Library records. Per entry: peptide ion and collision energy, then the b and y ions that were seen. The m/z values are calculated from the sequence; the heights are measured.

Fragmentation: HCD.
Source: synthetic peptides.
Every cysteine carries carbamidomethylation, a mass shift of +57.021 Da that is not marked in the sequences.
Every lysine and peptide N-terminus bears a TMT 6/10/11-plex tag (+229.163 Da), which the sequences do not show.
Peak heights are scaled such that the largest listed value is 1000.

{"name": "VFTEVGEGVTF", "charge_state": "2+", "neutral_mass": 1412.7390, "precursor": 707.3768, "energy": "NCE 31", "MZ": [166.086, 267.134, 329.239, 476.307, 577.355, 706.397, 805.466, 862.487, 991.530, 1048.551, 1147.620], "relInt": [170, 420, 60, 50, 60, 500, 470, 310, 360, 1000, 330], "annotation": ["y1+", "y2+", "b1+", "b2+", "b3+", "b4+", "b5+", "b6+", "b7+", "b8+", "b9+"]}

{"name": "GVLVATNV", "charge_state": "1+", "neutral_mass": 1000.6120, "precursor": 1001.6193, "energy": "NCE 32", "MZ": [232.129, 287.192, 333.177, 386.260, 499.344, 598.413, 669.450, 770.497, 884.540], "relInt": [20, 120, 20, 570, 1000, 830, 440, 160, 80], "annotation": ["y2+", "b1+", "y3+", "b2+", "b3+", "b4+", "b5+", "b6+", "b7+"]}

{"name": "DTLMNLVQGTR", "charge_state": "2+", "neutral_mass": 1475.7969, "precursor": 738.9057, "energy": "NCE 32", "MZ": [175.119, 276.167, 333.188, 345.197, 446.245, 459.745, 461.247, 559.329, 560.315, 673.399, 690.369, 787.442, 804.412, 917.496, 918.483, 1016.565, 1031.567, 1132.614, 1144.623, 1201.645, 1302.693], "relInt": [710, 60, 160, 930, 460, 80, 200, 570, 290, 170, 430, 330, 1000, 940, 790, 660, 350, 870, 270, 80, 260], "annotation": ["y1+", "y2+", "y3+", "b1+", "b2+", "y8++", "y4+", "b3+", "y5+", "y6+", "b4+", "y7+", "b5+", "b6+", "y8+", "b7+", "y9+", "y10+", "b8+", "b9+", "b10+"]}

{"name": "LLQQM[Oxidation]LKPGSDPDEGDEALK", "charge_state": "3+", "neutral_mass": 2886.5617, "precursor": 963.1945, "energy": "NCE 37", "MZ": [343.254, 376.276, 456.338, 489.360, 560.397, 584.397, 601.809, 665.420, 689.440, 712.456, 779.875, 804.466, 843.487, 859.491, 861.488, 958.504, 990.531, 1105.557, 1202.610, 1317.637, 1404.669, 1558.743], "relInt": [987, 1000, 595, 456, 481, 557, 63, 342, 607, 367, 114, 101, 304, 89, 329, 139, 354, 63, 1000, 38, 38, 165], "annotation": ["b1+", "y1+", "b2+", "y2+", "y3+", "b3+", "y9++", "b7++", "y4+", "b4+", "y13++", "y5+", "b11++", "b5+", "y6+", "y14++", "y7+", "y8+", "y9+", "y10+", "y11+", "y13+"]}

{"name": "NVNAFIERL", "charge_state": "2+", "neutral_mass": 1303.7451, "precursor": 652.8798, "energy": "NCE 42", "MZ": [132.102, 288.203, 339.203, 344.213, 417.246, 443.282, 530.330, 557.324, 587.333, 628.362, 677.398, 748.435, 775.430, 862.478, 888.514, 961.547, 1017.557], "relInt": [50, 360, 10, 630, 80, 290, 50, 560, 80, 1000, 60, 130, 740, 140, 130, 110, 140], "annotation": ["y1+", "y2+", "y5++", "b1+", "y3+", "b2+", "y4+", "b3+", "b8++", "b4+", "y5+", "y6+", "b5+", "y7+", "b6+", "y8+", "b7+"]}

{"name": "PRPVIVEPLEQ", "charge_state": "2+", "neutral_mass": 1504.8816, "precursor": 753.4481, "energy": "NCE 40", "MZ": [147.076, 276.119, 389.203, 396.768, 446.303, 483.324, 486.256, 510.824, 559.350, 580.377, 615.892, 679.445, 680.414, 792.529, 891.598, 1020.640, 1117.693, 1230.777], "relInt": [390, 80, 20, 370, 450, 130, 100, 1000, 760, 20, 70, 90, 40, 340, 170, 660, 20, 20], "annotation": ["y1+", "y2+", "y3+", "b5++", "b6++", "b2+", "y4+", "b7++", "b8++", "b3+", "b9++", "b4+", "b10++", "b5+", "b6+", "b7+", "b8+", "b9+"]}